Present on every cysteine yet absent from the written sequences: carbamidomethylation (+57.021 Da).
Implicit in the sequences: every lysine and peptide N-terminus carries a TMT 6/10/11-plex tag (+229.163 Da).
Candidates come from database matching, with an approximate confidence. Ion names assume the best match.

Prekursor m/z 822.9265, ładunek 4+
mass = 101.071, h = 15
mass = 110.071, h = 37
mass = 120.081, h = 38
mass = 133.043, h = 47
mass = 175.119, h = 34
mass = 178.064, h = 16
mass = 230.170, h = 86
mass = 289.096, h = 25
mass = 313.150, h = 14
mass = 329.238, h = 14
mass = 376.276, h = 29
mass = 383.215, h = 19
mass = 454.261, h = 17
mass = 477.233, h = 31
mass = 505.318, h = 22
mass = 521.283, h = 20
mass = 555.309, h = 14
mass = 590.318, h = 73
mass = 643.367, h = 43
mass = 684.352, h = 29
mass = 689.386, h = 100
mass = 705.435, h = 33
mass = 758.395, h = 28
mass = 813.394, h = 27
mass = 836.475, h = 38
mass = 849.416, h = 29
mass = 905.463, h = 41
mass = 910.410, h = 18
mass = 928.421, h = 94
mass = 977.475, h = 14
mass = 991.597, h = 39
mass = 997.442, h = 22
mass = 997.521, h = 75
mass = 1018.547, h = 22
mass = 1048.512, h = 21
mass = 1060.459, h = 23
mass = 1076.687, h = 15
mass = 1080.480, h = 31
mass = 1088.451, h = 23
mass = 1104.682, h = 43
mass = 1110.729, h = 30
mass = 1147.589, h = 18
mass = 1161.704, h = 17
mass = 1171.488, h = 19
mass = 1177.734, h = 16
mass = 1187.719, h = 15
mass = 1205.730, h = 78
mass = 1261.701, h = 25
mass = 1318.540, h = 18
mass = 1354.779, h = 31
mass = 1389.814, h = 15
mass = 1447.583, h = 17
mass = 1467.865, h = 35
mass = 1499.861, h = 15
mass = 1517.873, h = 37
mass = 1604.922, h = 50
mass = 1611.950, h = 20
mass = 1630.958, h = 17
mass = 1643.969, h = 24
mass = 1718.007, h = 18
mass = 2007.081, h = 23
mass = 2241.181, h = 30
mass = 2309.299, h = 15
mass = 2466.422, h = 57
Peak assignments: 101.071 -> imm. Q, 110.071 -> imm. H, 120.081 -> imm. F, 133.043 -> imm. C(cam), 175.119 -> y1, 230.170 -> whole tag, 477.233 -> b2, 521.283 -> y5, 590.318 -> b3, 689.386 -> b4, 849.416 -> b5, 977.475 -> b6, 997.521 -> y9, 1048.512 -> b7, 1354.779 -> y10, 1467.865 -> y11, 1604.922 -> y12, 1718.007 -> y13, 2007.081 -> y15, 2241.181 -> y17
Potential peptides:
#1 SCLVCQASFCELHLKPHLEGAAFR (secure)
PTMs: only the fixed ones; Molecular formula: C139[13C]8H232N38[15N]2O39S3; Mass error: -0.1 ppm; Bond coverage: 14 of 23; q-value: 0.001; Measured neutral mass: 3287.677 Da; Order not fixed by the main ion series: S1-C2, S8-F9, C10-E11, P16-E19, G20-F23

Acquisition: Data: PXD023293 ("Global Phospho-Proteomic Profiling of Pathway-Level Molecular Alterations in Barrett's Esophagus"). The origin of the sample is Homo sapiens. Recorded for this sample: material: esophageal biopsy; multiplexed: Barrett's esophagus, paired adjacent normal and non-Barrett's control biopsies. The proteins had been digested by trypsin. Instrument = Q Exactive HF-X. Peaks come from MaxQuant's processed lists, in which most multiply charged fragments are given as 1+.